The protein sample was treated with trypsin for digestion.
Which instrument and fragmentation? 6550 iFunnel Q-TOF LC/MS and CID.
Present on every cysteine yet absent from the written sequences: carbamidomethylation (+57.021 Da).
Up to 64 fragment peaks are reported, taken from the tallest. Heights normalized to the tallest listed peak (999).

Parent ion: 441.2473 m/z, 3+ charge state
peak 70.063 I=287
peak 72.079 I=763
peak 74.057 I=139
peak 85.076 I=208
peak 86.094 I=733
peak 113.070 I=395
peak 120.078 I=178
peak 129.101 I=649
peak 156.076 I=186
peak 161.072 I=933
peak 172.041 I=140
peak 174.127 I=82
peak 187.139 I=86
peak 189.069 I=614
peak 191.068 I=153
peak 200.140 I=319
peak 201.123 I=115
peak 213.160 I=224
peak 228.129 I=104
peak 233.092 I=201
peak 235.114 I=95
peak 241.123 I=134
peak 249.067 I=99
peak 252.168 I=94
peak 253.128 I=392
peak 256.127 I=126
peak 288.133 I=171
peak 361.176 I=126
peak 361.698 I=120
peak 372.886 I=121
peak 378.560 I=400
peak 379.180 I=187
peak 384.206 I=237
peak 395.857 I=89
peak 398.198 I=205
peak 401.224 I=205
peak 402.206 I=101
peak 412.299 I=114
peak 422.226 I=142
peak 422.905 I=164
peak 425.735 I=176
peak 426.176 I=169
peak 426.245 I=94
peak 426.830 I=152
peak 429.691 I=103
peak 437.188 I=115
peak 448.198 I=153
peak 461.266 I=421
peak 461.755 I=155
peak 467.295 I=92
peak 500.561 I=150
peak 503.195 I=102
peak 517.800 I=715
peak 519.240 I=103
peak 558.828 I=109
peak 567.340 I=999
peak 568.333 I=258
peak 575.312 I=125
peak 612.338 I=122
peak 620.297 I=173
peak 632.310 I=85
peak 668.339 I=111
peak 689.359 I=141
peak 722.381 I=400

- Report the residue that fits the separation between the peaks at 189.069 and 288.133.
  That is a gap of 99.064, so it matches valine (V) (residue mass 99.068).

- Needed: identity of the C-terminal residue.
  Histidine, symbol H.

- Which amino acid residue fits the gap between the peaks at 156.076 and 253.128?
  The separation is 97.052, consistent with proline (P) at residue mass 97.053.

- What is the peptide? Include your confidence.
  GMVIAKPGTITPH (confidence 95%)

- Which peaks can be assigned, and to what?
  567.340: y11++ | 161.072: a2+ | 72.079: imm(V) | 86.094: imm(L/I) | 517.800: y10++ | 189.069: b2+ | 461.266: y9++ | 722.381: y7+ | 378.560: y11+++ | 253.128: y2+ | 200.140: internal AK | 70.063: imm(P) | 213.160: internal VI | 401.224: b4+ | 156.076: y1+ | 425.735: y8++ | 288.133: b3+ | 256.127: internal PGT | 575.312: b12-NH3++ | 361.698: y7++ | 558.828: y11-NH3++